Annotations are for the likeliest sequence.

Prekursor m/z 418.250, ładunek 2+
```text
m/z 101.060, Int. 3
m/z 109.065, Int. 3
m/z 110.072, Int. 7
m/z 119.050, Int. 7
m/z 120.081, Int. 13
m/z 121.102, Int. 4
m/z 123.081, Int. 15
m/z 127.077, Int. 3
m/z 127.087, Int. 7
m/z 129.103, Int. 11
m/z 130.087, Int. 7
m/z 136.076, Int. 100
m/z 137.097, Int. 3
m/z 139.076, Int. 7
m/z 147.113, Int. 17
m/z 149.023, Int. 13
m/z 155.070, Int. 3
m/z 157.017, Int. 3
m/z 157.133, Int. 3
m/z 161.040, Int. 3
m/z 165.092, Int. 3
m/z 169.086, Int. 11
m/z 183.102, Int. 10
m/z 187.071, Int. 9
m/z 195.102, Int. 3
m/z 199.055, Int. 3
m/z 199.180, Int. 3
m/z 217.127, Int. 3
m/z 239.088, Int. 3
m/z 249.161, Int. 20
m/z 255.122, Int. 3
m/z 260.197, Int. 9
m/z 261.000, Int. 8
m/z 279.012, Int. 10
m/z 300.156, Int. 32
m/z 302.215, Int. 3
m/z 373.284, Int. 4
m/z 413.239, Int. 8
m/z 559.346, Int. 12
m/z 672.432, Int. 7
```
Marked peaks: 147.113 -> y1 +K | 260.197 -> y2 +I | 373.284 -> y3 +L | 559.346 -> y5 +AD | 672.432 -> y6 +I | 129.103 -> y1-H2O | 130.087 -> y1-NH3 | 249.161 -> a2 | 187.071 -> internal AD | 300.156 -> internal IAD | 413.239 -> internal IADL | 136.076 -> immonium Y
Sequence: YIADLIK [0.95]
Modifications: none; Molecular formula: C40H66N8O11; Cleavages seen: 5 of 6; Protein match: Ornithine cyclodeaminase (PTTT1_LOCUS48547, A0A8J9X9H9); Residues: 272-278; Organism: Phaeodactylum tricornutum; Precursor neutral mass: 834.485 Da; Order not shown by the fragments: A3-D4

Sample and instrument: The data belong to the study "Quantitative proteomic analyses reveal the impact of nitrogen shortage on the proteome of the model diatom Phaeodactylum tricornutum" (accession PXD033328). The sample analysed here came from Phaeodactylum tricornutum. Experimental condition: strain: Pt1 CCMP2561; material: cells; time: 7 days. Proteins were subjected to digestion with trypsin. Fragment spectra were generated by HCD and measured on Q Exactive HF.